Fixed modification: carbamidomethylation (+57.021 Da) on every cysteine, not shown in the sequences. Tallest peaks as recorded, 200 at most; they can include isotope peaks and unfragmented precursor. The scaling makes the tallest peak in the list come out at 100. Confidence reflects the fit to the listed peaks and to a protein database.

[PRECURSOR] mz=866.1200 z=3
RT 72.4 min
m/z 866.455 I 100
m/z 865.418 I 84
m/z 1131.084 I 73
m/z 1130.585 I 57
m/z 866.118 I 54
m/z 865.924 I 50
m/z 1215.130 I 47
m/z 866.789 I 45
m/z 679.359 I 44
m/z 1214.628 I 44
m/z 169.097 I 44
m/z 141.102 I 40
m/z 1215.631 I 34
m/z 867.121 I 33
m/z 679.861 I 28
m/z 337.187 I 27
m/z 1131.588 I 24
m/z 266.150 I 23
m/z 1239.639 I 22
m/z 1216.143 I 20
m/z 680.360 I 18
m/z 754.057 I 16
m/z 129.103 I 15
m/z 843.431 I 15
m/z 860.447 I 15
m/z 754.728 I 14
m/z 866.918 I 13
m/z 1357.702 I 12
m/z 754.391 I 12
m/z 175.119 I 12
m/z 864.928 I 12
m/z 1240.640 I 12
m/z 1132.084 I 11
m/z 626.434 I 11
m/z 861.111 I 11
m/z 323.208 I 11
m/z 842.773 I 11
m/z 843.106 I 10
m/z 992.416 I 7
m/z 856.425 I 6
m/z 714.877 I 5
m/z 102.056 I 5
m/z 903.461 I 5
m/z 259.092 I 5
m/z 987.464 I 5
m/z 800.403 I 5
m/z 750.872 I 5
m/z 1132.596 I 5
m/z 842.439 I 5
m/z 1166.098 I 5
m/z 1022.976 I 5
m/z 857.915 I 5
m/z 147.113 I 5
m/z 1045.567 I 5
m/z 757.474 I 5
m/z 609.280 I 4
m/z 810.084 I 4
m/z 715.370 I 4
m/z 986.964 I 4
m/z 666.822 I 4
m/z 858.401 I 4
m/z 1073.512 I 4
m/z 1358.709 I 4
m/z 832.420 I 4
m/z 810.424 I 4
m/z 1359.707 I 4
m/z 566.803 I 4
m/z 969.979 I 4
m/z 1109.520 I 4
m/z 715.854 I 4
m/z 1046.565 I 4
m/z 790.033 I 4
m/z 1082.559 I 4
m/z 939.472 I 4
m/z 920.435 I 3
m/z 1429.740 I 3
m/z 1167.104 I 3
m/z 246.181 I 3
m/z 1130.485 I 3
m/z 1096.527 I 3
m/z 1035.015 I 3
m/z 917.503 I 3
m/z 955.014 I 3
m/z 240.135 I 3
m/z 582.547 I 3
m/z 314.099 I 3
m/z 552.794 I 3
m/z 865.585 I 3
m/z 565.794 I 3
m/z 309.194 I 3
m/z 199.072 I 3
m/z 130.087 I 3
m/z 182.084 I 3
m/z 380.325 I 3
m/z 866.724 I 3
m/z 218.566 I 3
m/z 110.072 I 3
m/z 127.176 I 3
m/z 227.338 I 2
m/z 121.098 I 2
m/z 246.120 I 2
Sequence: APPAPPKPEPGEAPGASQCMPLKLR (confident)
Mods: only the fixed ones
Chemical formula: C114H186N32O33S2
Calculated monoisotopic mass: 2595.3301 Da
Precursor mass error: +3.1 ppm
Intensity explained: 69%
Backbone bonds with an ion: 12 of 24
Protein: ETS domain-containing transcription factor ERF (ERF, P50548)
Location: 459-483
Neutral mass: 2595.338 Da
Order taken from the database: P5-E12, P14-A16, P21-L24
Peak annotations: imm(E) at 102.056, a2 at 141.102, b2 at 169.097, y1 at 175.119, b3 at 266.150, a4 at 309.194, int(PPK) at 323.208, b4 at 337.187, y9++ at 566.803, y5 at 626.434, y12++ at 679.359, y12++ isotope at 679.861, y12++ 2nd isotope at 680.360, y13++ at 714.877, y6 at 757.474, y23+++ at 810.084, y23+++ isotope at 810.424, y24+++ at 842.439, y24+++ isotope at 842.773, y24+++ 2nd isotope at 843.106, precursor-NH3+++ at 860.447, precursor+++ at 866.118, precursor+++ isotope at 866.455, precursor+++ 2nd isotope at 866.789, precursor+++ 3rd isotope at 867.121, y7 at 917.503, b19++ at 920.435, y8 at 1045.567, y8 isotope at 1046.565, y21++ at 1130.585, y21++ isotope at 1131.084, y21++ 2nd isotope at 1131.588, y21++ 3rd isotope at 1132.084, y22++ at 1166.098, y23++ at 1214.628, y23++ isotope at 1215.130, y23++ 2nd isotope at 1215.631, y23++ 3rd isotope at 1216.143, b13 at 1239.639, b13 isotope at 1240.640, y12 at 1357.702, y12 isotope at 1358.709, y12 2nd isotope at 1359.707

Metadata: The sample under study is from Homo sapiens. Proteins were subjected to digestion with trypsin. MS/MS fragmentation: HCD.